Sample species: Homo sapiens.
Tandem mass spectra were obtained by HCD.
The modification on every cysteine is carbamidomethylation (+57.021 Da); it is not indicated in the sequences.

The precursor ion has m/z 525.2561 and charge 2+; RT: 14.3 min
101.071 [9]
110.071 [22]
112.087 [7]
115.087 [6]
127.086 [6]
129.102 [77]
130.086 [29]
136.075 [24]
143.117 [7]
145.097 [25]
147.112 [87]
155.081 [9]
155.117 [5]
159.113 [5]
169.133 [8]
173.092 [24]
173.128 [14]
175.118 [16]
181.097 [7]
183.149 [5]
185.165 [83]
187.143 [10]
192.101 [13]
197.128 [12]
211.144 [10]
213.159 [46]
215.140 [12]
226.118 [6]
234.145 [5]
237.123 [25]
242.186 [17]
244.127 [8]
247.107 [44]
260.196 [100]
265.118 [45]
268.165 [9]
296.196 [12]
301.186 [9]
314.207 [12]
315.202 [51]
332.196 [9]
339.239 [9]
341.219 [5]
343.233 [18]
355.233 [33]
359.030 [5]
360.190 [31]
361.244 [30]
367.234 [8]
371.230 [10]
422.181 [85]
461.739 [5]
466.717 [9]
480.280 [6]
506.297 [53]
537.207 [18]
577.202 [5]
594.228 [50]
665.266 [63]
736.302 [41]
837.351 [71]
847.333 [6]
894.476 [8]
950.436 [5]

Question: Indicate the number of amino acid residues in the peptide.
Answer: Peptide length = 10 residues.

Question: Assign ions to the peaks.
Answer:
| m/z | ion |
|---|---|
| 175.118 | y1 |
| 422.181 | y3 |
| 537.207 | y4 |
| 594.228 | y5 |
| 665.266 | y6 |
| 736.302 | y7 |
| 837.351 | y8 |
| 950.436 | y9 |
| 213.159 | b2 |
| 314.207 | b3 |
| 577.202 | y5-NH3 |
| 466.717 | y9-H2O^2+ |
| 296.196 | b3-H2O |
| 367.234 | b4-H2O |
| 185.165 | a2 |
| 226.118 | int. TAA-H2O |
| 244.127 | int. TAA |
| 112.087 | immonium R-NH3 |

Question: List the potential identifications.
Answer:
1. VLTAAGN[Deamidated]SCR	0.99

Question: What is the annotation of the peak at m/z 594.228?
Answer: m/z 594.228 corresponds to y5, i.e. the last 5 residues (GNSCR), charge 1+.

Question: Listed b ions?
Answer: b2 and b3.

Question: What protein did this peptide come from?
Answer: THO complex subunit 6 (THOC6, Q86W42), residues 316 to 325.